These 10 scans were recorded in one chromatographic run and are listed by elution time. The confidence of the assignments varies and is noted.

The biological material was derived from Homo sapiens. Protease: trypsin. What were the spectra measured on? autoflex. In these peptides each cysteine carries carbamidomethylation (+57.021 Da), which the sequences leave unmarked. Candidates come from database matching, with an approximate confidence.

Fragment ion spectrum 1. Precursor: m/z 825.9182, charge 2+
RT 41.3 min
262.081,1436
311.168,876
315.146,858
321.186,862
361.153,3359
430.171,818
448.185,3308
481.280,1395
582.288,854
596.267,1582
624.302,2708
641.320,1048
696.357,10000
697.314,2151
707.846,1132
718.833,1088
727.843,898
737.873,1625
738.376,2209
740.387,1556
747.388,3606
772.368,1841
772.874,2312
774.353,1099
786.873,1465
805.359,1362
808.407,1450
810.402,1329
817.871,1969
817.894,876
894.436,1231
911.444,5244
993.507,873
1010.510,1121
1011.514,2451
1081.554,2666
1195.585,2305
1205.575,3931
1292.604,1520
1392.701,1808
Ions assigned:
311.17  internal-PVN
596.27  y_5
624.30  b_7-NH3
641.32  b_7
696.36  y_13 2+
697.31  y_6
737.87  y_14-H2O 2+
738.38  y_14-NH3 2+
740.39  b_8
810.40  y_7
894.44  y_8-NH3
911.44  y_8
1010.51  y_9
1081.55  y_10
1195.59  y_11
Best hit: GTTPVNAVTLTYN[Deamidated]GNK - 80%; or GTTPVNAVTLTYNGN[Deamidated]K - 15%
Precursor neutral mass: 1649.822 Da

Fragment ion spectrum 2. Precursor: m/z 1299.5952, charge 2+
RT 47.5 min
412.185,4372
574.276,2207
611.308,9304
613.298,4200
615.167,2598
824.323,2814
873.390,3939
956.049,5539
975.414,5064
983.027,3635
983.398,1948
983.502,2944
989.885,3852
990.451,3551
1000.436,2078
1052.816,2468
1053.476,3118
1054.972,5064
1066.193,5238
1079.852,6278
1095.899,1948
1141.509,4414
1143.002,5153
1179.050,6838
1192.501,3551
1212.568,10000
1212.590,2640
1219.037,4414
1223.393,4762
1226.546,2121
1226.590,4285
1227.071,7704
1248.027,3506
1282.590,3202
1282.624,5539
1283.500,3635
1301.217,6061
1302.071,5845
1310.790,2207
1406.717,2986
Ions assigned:
574.28  y_5
611.31  b_6
990.45  y_10
1053.48  b_10
1141.51  b_22 2+
1192.50  y_12
1212.57  y_23 2+
1226.59  b_24 2+
1406.72  b_13
Best hit: SSPPELPDVMKPQDSGSSANEQAVQ - 70%
Precursor neutral mass: 2597.176 Da

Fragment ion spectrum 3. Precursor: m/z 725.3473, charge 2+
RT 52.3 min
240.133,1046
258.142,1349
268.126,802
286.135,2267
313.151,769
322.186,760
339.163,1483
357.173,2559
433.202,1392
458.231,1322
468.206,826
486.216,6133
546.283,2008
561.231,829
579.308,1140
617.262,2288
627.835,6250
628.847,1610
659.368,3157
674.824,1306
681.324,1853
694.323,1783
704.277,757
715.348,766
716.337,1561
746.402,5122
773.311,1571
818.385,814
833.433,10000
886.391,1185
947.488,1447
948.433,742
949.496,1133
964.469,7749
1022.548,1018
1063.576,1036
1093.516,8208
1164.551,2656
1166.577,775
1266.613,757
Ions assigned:
258.14  a_3
268.13  b_3-H2O
286.14  b_3
339.16  b_4-H2O
357.17  b_4
433.20  y_3
468.21  b_5-H2O
486.22  b_5
546.28  y_4
617.26  b_6
659.37  y_5
704.28  b_7
716.34  precursor-H2O 2+
746.40  y_6
773.31  b_8-H2O
833.43  y_7
886.39  b_9-H2O
964.47  y_8
1093.52  y_9
1164.55  y_10
Best hit: [Delta:H(2)C(2)]-TGTAEMSSILEER - 85%
Error: -1.1 ppm | Matched intensity: 70% | Bond coverage: 8 of 12 | Precursor neutral mass: 1448.680 Da | Order not fixed by the main ion series: T1-T3, E11-R13

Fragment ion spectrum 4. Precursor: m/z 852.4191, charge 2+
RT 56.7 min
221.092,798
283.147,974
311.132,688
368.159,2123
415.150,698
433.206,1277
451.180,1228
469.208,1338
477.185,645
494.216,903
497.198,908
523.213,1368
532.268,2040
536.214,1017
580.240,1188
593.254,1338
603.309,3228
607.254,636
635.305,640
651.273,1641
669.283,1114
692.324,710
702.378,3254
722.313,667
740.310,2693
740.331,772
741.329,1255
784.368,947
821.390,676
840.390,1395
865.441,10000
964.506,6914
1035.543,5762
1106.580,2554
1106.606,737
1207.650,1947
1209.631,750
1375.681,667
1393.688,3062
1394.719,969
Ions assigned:
221.09  internal-YG
283.15  a_2
368.16  b_3
433.21  y_3
451.18  internal-YGET
469.21  a_4
497.20  b_4
532.27  y_4
580.24  b_5-H2O
603.31  y_5
651.27  b_6-H2O
669.28  b_6
702.38  y_6
722.31  b_7-H2O
740.33  b_7
821.39  b_8-H2O
865.44  y_7
964.51  y_8
1035.54  y_9
1106.58  y_10
1207.65  y_11
1375.68  y_13-H2O
1393.69  y_13
Best hit: FYGETAAVYVAVEER - 99%
Error: +2.0 ppm | Matched intensity: 76% | Bond coverage: 11 of 14 | Precursor neutral mass: 1702.824 Da | Order not fixed by the main ion series: F1-Y2, E13-R15

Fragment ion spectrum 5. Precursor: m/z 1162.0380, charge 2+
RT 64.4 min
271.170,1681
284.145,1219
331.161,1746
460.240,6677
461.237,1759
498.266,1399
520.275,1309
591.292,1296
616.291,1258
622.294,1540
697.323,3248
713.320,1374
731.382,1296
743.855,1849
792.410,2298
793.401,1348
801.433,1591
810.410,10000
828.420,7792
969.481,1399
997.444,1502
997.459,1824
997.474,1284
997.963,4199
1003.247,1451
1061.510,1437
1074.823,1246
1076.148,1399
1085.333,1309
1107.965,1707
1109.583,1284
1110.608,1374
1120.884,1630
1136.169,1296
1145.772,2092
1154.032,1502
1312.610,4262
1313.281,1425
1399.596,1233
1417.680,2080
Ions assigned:
331.16  b_3
460.24  y_4
591.29  y_5
697.32  b_6-H2O
810.41  b_7-H2O
828.42  b_7
Best hit: TTQPWTIPANEAVCYMPESK - 60%
Precursor neutral mass: 2322.061 Da

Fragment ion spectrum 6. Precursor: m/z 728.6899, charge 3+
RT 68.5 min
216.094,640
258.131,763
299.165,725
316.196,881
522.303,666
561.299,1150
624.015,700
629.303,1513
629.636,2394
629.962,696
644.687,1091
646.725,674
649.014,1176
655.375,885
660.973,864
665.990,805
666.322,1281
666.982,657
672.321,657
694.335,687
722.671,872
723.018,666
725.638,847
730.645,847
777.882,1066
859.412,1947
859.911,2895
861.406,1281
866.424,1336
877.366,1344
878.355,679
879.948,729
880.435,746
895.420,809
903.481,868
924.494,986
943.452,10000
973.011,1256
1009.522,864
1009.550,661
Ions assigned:
655.38  y_6
672.32  b_13 2+
723.02  precursor-NH3 3+
777.88  y_14 2+
859.41  y_15 2+
859.91  y_15 2+ iso1
943.45  y_17 2+
1009.55  y_9
Best hit: GLQPAYGYGMHPAWVSLVTH - 90%
Error: -6.6 ppm | Matched intensity: 38% | Bond coverage: 6 of 19 | Precursor neutral mass: 2183.048 Da | Order not fixed by the main ion series: G1-Q3, P4-A5, G7-H11, P12-A13, V15-H20

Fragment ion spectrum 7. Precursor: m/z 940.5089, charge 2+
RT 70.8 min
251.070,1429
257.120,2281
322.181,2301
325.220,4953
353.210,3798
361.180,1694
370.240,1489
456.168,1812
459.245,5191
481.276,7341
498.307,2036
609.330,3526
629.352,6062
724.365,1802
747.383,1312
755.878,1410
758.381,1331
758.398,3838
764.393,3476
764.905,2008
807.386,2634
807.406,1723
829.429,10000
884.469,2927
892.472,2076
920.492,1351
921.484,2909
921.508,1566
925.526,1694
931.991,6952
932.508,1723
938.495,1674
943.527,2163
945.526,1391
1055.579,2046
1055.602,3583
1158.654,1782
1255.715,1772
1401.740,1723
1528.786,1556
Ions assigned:
459.25  y_3
481.28  b_5
609.33  b_6
629.35  y_5
724.37  b_7
755.88  y_13-NH3 2+
758.40  y_6
764.39  y_13 2+
807.41  b_8-H2O
829.43  y_7
920.49  b_9-H2O
931.99  precursor-NH3 2+
938.50  b_9
1055.60  y_9
Best hit: [Delta:H(2)C(2)]-IGGVQQDTILAEGLHFR - 85%
Error: +4.3 ppm | Matched intensity: 52% | Bond coverage: 10 of 16 | Precursor neutral mass: 1879.003 Da | Order not fixed by the main ion series: I1-V4, G13-L14, H15-R17

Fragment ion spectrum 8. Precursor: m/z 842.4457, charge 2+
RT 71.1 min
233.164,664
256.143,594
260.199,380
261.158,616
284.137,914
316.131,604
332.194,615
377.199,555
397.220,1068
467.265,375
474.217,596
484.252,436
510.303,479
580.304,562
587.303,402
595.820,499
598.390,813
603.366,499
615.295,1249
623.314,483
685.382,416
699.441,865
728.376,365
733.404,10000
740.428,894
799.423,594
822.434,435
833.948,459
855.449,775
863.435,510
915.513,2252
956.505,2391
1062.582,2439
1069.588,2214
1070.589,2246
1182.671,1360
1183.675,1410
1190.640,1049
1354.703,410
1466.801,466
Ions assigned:
256.14  internal-PW-CO
284.14  internal-PW
316.13  b_3
377.20  y_3
397.22  internal-PWI
510.30  internal-PWIL
587.30  a_5
603.37  y_5
615.30  b_5
728.38  b_6
733.40  y_12 2+
740.43  y_6
855.45  y_7
956.51  y_8
1069.59  y_9
1070.59  y_9 iso1
1182.67  y_10
1183.68  y_10 iso1
Best hit: SMPWILTDHILETK - 99%
Error: +4.0 ppm | Matched intensity: 64% | Bond coverage: 9 of 13 | Precursor neutral mass: 1682.877 Da | Order not fixed by the main ion series: S1-M2, E12-K14

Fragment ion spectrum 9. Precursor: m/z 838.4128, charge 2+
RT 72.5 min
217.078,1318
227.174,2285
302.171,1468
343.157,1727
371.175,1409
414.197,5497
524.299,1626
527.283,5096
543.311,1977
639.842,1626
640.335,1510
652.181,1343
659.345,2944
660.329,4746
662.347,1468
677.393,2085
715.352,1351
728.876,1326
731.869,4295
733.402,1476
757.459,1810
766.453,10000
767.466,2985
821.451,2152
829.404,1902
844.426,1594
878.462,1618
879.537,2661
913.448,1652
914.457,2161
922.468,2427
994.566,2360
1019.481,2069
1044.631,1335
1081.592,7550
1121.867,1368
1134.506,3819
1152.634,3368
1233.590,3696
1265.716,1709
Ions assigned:
227.17  b_2
660.33  y_6
829.40  precursor-H2O 2+
1019.48  y_9
1134.51  y_10
Best hit: LLDTVDDMLAN[Deamidated]DIAR - 75%
Precursor neutral mass: 1674.811 Da

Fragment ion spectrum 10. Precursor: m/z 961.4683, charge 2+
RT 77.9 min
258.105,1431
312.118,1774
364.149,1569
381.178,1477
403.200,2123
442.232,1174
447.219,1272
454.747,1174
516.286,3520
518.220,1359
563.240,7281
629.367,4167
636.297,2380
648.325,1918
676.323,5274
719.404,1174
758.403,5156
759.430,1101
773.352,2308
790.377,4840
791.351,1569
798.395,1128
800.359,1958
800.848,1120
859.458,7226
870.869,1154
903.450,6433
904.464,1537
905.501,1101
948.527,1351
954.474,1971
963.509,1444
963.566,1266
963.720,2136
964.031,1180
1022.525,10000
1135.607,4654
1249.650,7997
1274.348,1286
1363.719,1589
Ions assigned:
636.30  b_5
Best hit: PFLDYYDLVDGVSYQK - 40%
Precursor neutral mass: 1920.922 Da